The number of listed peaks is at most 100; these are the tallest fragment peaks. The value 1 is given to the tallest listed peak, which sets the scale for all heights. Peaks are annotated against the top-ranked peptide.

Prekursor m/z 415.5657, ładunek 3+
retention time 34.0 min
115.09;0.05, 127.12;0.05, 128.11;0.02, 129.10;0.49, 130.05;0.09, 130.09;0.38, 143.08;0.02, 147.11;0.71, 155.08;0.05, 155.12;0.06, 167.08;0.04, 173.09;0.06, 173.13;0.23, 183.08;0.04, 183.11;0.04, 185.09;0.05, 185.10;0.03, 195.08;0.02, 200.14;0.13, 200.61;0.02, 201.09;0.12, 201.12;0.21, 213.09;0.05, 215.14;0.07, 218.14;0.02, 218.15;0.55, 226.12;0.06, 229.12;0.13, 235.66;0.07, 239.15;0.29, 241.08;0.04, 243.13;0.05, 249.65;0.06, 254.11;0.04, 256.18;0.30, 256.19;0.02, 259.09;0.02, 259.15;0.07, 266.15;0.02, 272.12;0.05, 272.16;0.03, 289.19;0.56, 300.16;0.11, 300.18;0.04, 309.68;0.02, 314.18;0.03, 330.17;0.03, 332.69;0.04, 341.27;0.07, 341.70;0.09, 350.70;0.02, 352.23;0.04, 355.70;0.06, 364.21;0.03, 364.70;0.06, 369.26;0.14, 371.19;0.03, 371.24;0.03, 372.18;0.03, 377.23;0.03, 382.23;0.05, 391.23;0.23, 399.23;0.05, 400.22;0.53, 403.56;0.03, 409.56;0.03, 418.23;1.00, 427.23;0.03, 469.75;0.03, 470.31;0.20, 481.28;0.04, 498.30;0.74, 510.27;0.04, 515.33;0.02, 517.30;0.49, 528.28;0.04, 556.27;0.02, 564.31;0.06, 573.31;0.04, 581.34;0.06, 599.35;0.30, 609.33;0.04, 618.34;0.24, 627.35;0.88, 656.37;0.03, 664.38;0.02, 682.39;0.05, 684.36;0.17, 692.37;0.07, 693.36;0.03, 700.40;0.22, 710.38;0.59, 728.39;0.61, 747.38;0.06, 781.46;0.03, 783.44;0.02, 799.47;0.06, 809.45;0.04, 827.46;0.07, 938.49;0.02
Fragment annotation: 147.11 = y1; 218.15 = y2; 289.19 = y3; 418.23 = y4; 517.30 = y5; 259.15 = y5++; 618.34 = y6; 309.68 = y6++; 747.38 = y7; 573.31 = y10++; 256.18 = b2; 369.26 = b3; 498.30 = b4; 249.65 = b4++; 627.35 = b5; 314.18 = b5++; 728.39 = b6; 364.70 = b6++; 827.46 = b7; 129.10 = y1-H2O; 130.09 = y1-NH3; 200.14 = y2-H2O; 201.12 = y2-NH3; 272.16 = y3-NH3; 400.22 = y4-H2O; 200.61 = y4-H2O++; 564.31 = y10-H2O++; 239.15 = b2-NH3; 352.23 = b3-NH3; 481.28 = b4-NH3; 609.33 = b5-H2O; 710.38 = b6-H2O; 355.70 = b6-H2O++; 809.45 = b7-H2O; 938.49 = b8-H2O; 469.75 = b8-H2O++; 341.27 = a3; 470.31 = a4; 599.35 = a5; 700.40 = a6; 799.47 = a7; 409.56 = precursor-H2O+++; 115.09 = internal-AA-CO; 143.08 = internal-AA; 173.09 = internal-EA-CO; 183.08 = internal-EA-H2O; 201.09 = internal-EA; 215.14 = internal-LE-CO; 229.12 = internal-VE; 241.08 = internal-EE-H2O; 243.13 = internal-LE; 254.11 = internal-EAA-H2O; 259.09 = internal-EE; 272.12 = internal-EAA; 300.16 = internal-VEA; 330.17 = internal-ETV; 371.19 = internal-VEAA; 372.18 = internal-LEE; 399.23 = internal-RLE; 528.28 = internal-RLEE
Peptide call: VRLEETVEAAK
Match probability: 0.99
PTMs: none
Chemical formula: C53H93N15O19
Monoisotopic mass: 1243.6772 Da
Error: -1.6 ppm
Intensity explained: 85%
Backbone bonds with an ion: 10 of 10
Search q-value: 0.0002
Observed mass: 1243.675 Da
Residues whose order the peaks leave open: none

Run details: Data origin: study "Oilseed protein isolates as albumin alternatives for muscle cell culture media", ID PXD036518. The sample: organism: Brassica napus; material: rapeseed protein isolate; extract: alkaline extraction, acid precipitation, soluble at pH 7.2, ultrafiltration 3 kDa. The protein sample was treated with trypsin for digestion. Acquisition details: instrument Orbitrap Exploris 480, fragmentation HCD.